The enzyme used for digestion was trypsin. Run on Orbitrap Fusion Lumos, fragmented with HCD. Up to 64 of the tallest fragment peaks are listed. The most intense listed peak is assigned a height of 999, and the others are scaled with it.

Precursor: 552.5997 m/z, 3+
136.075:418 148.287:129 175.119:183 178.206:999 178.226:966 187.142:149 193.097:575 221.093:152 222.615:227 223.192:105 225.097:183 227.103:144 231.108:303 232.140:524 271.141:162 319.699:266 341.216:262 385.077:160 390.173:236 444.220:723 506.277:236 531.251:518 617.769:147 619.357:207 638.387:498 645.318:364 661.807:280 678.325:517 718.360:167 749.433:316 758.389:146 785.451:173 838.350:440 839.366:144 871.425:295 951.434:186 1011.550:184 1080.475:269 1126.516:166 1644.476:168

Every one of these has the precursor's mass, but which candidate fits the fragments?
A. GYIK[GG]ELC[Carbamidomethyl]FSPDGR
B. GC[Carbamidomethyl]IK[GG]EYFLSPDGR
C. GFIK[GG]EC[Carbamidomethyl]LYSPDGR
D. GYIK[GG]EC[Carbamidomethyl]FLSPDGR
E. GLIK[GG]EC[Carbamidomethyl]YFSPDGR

GYIK[GG]ELC[Carbamidomethyl]FSPDGR, listed as A. Ion matches (b and y): 12 for A, 5 for B, 5 for C, 10 for D and 6 for E.

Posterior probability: 0.99
Labelled peaks:
* 175.119 = y1
* 232.140 = y2
* 444.220 = y4
* 222.615 = y4^2
* 531.251 = y5
* 678.325 = y6
* 838.350 = y7
* 951.434 = y8
* 1080.475 = y9
* 661.807 = y10^2
* 718.360 = y11^2
* 221.093 = b2
* 193.097 = a2
* 136.075 = immonium Y